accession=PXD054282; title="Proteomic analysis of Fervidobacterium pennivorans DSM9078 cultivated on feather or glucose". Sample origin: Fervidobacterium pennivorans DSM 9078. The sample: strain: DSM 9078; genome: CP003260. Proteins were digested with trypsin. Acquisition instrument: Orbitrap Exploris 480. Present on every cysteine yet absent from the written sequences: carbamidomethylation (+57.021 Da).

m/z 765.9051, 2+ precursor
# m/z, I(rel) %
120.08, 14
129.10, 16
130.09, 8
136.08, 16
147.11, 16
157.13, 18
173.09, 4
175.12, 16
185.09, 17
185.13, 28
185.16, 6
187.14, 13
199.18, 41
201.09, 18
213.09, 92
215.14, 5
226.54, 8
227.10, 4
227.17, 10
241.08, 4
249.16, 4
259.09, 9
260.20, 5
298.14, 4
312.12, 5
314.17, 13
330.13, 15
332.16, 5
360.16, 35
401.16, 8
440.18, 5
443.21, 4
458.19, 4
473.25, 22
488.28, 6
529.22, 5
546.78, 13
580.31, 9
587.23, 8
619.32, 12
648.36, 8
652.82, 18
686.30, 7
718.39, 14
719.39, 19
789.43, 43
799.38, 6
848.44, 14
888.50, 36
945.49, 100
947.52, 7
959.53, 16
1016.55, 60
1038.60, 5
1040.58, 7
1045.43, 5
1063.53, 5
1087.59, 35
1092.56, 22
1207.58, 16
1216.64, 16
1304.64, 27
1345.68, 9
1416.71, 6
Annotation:
120.08	immonium F
129.10	y1-H2O
130.09	y1-NH3
147.11	y1
199.18	a2
227.17	b2
260.20	y2
298.14	int(PEA)
360.16	int(PDF)
473.25	y9^2
546.78	y10^2
587.23	int(PEASSD)
648.36	y6
652.82	y12^2
719.39	y7
848.44	y8
945.49	y9
1092.56	y10
1207.58	y11
1304.64	y12
Candidates: {"LIPDFPEASSDVIK": 0.99}
Elemental formula: C70H111N15O23
Monoisotopic mass: 1529.7977 Da
Explained intensity: 40%
Bond coverage: 9 of 13
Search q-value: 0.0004
Protein match: ADP-heptose:LPS heptosyltransferase (Ferpe_1861, H9UEG8)
Species: Fervidobacterium pennivorans
Order not fixed by the main ion series: S9-V12
Looks chimeric with: IAEEAGAVAVMALER (2+, m/z 765.40): y1 175.12, b2 185.13, b3 314.17, b4 443.21, y4 488.28, y5 619.32, y6 718.39, y7 789.43, y8 888.50, y9 959.53, y10 1016.55, y11 1087.59, y12 1216.64, y13 1345.68, y14 1416.71